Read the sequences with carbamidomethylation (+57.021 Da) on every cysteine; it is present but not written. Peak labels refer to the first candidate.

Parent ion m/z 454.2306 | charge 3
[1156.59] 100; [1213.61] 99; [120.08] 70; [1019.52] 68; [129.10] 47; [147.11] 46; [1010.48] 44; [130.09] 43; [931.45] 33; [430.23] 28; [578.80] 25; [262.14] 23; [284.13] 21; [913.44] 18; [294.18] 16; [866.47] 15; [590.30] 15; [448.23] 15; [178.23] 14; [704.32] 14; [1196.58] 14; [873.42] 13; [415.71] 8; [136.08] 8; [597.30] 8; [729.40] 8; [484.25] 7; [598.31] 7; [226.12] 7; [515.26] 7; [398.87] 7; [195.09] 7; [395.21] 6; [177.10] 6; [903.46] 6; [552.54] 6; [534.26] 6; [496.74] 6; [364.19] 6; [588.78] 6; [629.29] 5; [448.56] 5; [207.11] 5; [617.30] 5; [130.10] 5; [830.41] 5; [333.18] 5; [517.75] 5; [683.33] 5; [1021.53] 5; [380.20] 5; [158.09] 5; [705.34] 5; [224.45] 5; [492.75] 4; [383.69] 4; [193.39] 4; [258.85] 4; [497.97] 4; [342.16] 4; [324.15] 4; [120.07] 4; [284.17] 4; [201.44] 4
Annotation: y1 147.11 | y2 262.14 | y3 333.18 | y4 430.23 | y9 1019.52 | y10 1156.59 | y10^2+ 578.80 | y11 1213.61 | b7 830.41 | b7^2+ 415.71 | b8 931.45 | y1-18 129.10 | y1-17 130.09 | y11-17 1196.58 | b3-18 324.15 | b8-18 913.44 | a2 177.10 | a8 903.46 | prec-18^3+ 448.23 | prec-17^3+ 448.56 | internal GH 195.09 | internal PAD 284.13 | Imm-F 120.08
Best candidate: FGHGRFQTPADK, probability 99%
Mods: none; Precursor neutral mass: 1359.670 Da; Order not shown by the fragments: G4-Q7

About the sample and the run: Species listed for the study: Spodoptera frugiperda and Trichoplusia ni. Digested with trypsin. Fragment m/z values are singly charged equivalents where a charge could be assigned, and as recorded otherwise.